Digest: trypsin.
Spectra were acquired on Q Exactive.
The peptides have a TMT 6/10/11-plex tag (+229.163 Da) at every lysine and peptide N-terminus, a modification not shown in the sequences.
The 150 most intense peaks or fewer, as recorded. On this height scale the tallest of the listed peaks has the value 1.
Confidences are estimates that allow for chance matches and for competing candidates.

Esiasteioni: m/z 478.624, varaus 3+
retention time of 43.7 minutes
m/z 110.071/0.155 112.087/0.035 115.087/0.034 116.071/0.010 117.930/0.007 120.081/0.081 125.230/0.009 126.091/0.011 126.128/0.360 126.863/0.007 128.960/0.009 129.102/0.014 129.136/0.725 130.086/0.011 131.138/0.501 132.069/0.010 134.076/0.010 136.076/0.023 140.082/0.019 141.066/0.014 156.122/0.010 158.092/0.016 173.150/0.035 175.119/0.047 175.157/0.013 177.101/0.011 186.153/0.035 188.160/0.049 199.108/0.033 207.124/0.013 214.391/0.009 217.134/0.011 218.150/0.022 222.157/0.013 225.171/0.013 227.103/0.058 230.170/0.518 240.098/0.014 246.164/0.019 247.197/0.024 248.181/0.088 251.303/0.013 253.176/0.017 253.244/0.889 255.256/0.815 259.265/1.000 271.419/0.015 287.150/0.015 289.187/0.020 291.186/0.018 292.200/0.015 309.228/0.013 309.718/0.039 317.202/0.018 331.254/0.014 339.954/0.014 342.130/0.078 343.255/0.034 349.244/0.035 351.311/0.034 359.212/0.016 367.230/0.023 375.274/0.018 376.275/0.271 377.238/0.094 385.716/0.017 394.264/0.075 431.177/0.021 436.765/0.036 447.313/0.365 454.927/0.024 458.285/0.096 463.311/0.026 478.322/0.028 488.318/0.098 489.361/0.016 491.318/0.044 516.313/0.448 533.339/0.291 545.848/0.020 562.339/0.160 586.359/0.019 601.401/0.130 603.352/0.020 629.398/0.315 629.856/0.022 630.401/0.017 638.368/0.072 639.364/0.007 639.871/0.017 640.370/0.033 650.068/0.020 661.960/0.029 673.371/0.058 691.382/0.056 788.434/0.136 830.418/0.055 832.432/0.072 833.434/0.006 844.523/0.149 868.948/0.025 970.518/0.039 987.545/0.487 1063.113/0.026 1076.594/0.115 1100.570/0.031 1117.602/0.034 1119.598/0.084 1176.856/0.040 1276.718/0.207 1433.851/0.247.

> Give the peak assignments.
  376.28 y1 +K
  447.31 y2 +A
  562.34 y3 +N(+0.98)
  691.38 y4 +E
  788.43 y5 +P
  377.24 b1 +F
  533.34 b2 +R
  436.77 b5(2+) +LPE
  987.55 b6 +N(+0.98)
  673.37 y4-H2O
  385.72 y5-H2O(2+)
  516.31 b2-NH3
  629.40 b3-NH3
  970.52 b6-NH3
  349.24 a1
  1433.85 precursor
  342.13 internal-PEN(+0.98)
  112.09 R-NH3 immonium
  120.08 F immonium
  230.17 intact tag
  126.13 tag reporter
  129.14 tag reporter
  131.14 tag reporter
  630.40 b3-NH3 isotope

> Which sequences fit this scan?
FRLPEN(+0.98)AK, 99%

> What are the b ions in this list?
b1, b2, b5 and b6.